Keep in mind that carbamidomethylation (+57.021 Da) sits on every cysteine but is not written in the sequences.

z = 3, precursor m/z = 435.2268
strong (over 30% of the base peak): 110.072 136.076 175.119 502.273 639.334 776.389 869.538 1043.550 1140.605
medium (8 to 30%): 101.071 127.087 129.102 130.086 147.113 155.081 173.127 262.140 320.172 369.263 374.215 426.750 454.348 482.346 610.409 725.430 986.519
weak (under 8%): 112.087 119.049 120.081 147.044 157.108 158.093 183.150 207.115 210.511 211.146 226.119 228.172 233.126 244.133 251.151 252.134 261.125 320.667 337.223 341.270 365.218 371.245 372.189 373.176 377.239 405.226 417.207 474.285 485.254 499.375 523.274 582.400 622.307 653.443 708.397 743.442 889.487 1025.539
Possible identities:
* YPGPLHHQAQR - near certain
Theoretical neutral mass: 1302.6582 Da | Error: +0.3 ppm | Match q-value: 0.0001 | Residues whose order the peaks leave open: A9-Q10
Assignments: 101.071 (imm(Q)) | 110.072 (imm(H)) | 112.087 (imm(R-17)) | 127.087 (internal PG-28) | 136.076 (imm(Y)) | 155.081 (internal PG) | 157.108 (y1-18) | 158.093 (y1-17) | 175.119 (y1) | 183.150 (internal PL-28) | 211.146 (internal PL) | 233.126 (a2) | 251.151 (internal LH) | 252.134 (internal PGP) | 261.125 (b2) | 320.172 (y5^2) | 365.218 (internal PGPL) | 374.215 (y3) | 405.226 (internal GPLH) | 485.254 (y4-17) | 502.273 (y4) | 622.307 (y5-17) | 639.334 (y5) | 776.389 (y6) | 889.487 (y7) | 986.519 (y8) | 1043.550 (y9) | 1140.605 (y10)

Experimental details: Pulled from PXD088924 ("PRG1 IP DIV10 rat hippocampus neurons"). The sample material stems from Rattus norvegicus. Sample details: material: primary hippocampal neurons, immunoprecipitate; time: 10 days in vitro. Proteins were cut into peptides with trypsin. What were the spectra measured on? Q Exactive HF-X. Where isotope peaks gave a fragment's charge, it was converted to its singly charged m/z.